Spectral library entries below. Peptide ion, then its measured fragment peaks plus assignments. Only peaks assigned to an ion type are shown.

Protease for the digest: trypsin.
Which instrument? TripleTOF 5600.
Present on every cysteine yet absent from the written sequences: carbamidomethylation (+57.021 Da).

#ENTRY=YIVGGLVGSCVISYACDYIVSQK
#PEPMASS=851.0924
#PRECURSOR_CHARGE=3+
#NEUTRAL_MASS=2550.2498
mass/charge;RelativeIntensity;annotation
136.078;12;immonium Y
249.160;28;a(2)
276.065;8;internal-CD
277.156;16;b(2)
327.201;7;internal-IVGG
362.204;71;y(3)
439.129;9;internal-CDY
461.272;36;y(4)
490.269;10;b(5)
510.165;11;internal-YACD
574.353;11;y(5)
575.360;12;a(6)
603.353;18;b(6)
702.413;21;b(7)
737.424;11;y(6)
1006.495;16;b(10)
1012.480;100;y(8)
1083.517;71;y(9)
1105.567;34;b(11)
1218.657;23;b(12)
1246.567;22;y(10)
1287.677;9;b(13)-H2O
1305.680;10;b(13)
1333.616;47;y(11)
1446.675;8;y(12)
1450.750;8;b(14)-H2O
1539.796;9;b(15)
2551.264;44;prec
Est. probability: 0.99

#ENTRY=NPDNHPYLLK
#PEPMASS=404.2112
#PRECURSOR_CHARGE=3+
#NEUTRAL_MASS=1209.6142
mass/charge;RelativeIntensity;annotation
110.073;100;immonium H
129.103;35;y(1)-H2O
130.087;34;y(1)-NH3
136.077;40;immonium Y
147.114;44;y(1)
195.074;10;b(2)-NH3
260.199;41;y(2)
317.206;21;y(5) 2+
327.131;17;b(3)
373.281;24;y(3)
374.206;45;internal-PYL
536.341;21;y(4)
633.391;48;y(5)
Est. probability: 0.99

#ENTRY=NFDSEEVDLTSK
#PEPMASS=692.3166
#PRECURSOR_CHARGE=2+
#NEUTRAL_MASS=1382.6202
mass/charge;RelativeIntensity;annotation
102.056;7;immonium E
120.082;32;immonium F
129.102;9;y(1)-H2O
234.124;64;a(2)
245.090;10;b(2)-NH3
262.121;38;b(2)
335.192;19;y(3)
360.117;9;b(3)-NH3
377.147;9;b(3)
464.181;7;b(4)
662.371;18;y(6)
683.309;12;prec-H2O 2+
791.417;26;y(7)
920.447;24;y(8)
1007.479;50;y(9)
1104.506;12;y(10)-H2O
1105.481;7;y(10)-NH3
1122.517;100;y(10)
Est. probability: 0.99

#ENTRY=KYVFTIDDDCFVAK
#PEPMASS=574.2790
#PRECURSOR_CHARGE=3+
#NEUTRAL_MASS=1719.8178
mass/charge;RelativeIntensity;annotation
120.080;31;immonium F
129.104;25;y(1)-H2O
136.075;13;immonium Y
147.111;10;y(1)
215.141;8;internal-TI
218.151;24;y(2)
231.063;9;internal-DD
274.151;10;b(2)-H2O
276.066;9;internal-DC
317.212;9;y(3)
373.227;13;b(3)-H2O
391.239;15;b(3)
477.239;12;internal-FTID
621.344;55;b(5)-H2O
624.323;30;y(5)
639.352;72;b(5)
739.345;22;y(6)
752.437;18;b(6)
854.362;33;y(7)
867.464;9;b(7)
951.380;15;y(8)-H2O
969.398;100;y(8)
Est. probability: 0.99